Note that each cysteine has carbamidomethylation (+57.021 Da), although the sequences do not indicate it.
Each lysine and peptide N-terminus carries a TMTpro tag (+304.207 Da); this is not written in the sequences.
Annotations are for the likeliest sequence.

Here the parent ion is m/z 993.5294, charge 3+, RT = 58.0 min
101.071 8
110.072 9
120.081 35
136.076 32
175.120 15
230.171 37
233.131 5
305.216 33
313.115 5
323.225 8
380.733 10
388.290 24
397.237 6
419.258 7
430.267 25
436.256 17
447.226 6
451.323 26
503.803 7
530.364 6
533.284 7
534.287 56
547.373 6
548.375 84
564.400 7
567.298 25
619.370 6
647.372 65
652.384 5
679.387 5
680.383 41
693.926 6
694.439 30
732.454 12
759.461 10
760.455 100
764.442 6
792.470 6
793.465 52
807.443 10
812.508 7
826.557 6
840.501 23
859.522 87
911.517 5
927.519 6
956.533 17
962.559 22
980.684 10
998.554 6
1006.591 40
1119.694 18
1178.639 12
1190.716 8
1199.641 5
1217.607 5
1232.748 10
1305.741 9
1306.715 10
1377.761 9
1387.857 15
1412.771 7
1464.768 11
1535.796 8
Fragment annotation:
mz,ion
175.12,y1+
962.56,y5+
1178.64,y7+
1306.72,y8+
1464.77,y10+
1535.80,y11+
436.26,b1+
567.30,b2+
680.38,b3+
793.47,b4+
956.53,b5+
1217.61,b7+
652.38,a3+
101.07,immonium Q
136.08,immonium Y
305.22,tag ion
Hits:
* MMILYCTLLASAQSEPEKER, probability 99%
Mods: only the fixed ones
Formula: C117[13C]14H218N28[15N]4O39S3
Precursor mass error: +3.1 ppm
Share of listed intensity explained: 26%
Observed mass: 2977.566 Da

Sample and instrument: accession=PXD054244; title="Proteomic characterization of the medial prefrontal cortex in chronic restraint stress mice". The sample was prepared from Mus musculus. The sample: material: medial prefrontal cortex. Digestion: trypsin. Mass spectrometer: Orbitrap Fusion Lumos.